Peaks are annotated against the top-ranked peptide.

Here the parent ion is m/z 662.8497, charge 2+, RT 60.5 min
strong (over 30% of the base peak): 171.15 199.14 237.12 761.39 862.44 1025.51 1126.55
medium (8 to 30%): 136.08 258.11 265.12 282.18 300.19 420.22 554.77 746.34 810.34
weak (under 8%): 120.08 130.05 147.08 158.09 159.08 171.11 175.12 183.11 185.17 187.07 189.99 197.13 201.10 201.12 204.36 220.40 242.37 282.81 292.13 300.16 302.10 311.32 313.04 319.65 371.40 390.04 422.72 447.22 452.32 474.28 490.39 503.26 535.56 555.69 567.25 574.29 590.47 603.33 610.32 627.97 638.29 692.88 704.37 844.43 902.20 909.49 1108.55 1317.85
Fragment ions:
- y_1, 175.12
- y_3, 474.28
- y_4, 603.33
- y_5, 704.37
- y_6, 761.39
- y_7, 862.44
- y_8, 1025.51
- y_9, 1126.55
- b_2, 199.14
- b_3, 300.19
- y_1-NH3, 158.09
- y_7-H2O, 844.43
- y_7-H2O++, 422.72
- y_9-H2O, 1108.55
- y_9-H2O++, 554.77
- b_3-H2O, 282.18
- a_2, 171.15
- int(TG), 159.08
- int(VT-H2O), 183.11
- int(VT), 201.12
- int(TY-CO), 237.12
- int(TY), 265.12
- immonium Y, 136.08
Top candidate: VVTYTGTEWLR
Estimated confidence: secure
Could also be: none
Formula: C61H93N15O18 | Precursor mass error: +1.9 ppm | Intensity explained: 71% | Bond coverage: 8 of 10 | Taxon: Candidatus Thiodictyon | Precursor neutral mass: 1323.685 Da | Residues whose order the peaks leave open: W9-L10
Probably co-isolated: LGEAYQVADDLGDAM(+15.99)ASSR [z=3] - b_2 171.11, b_3 300.16, y_4 420.22, y_5 567.25, y_6 638.29, y_8 810.34

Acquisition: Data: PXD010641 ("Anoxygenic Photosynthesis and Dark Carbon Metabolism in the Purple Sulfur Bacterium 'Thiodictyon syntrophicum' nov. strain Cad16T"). This sample is of Candidatus Thiodictyon syntrophicum str. Cad16 origin. Experimental condition: strain: Cad16T; genome: GCA_002813775.1; material: cells from in situ dialysis bag culture; medium: autotrophic Pfennig's medium II; setting: Lake Cadagno chemocline, in situ. Proteins were subjected to digestion with trypsin. Data were collected with HCD fragmentation on Q Exactive.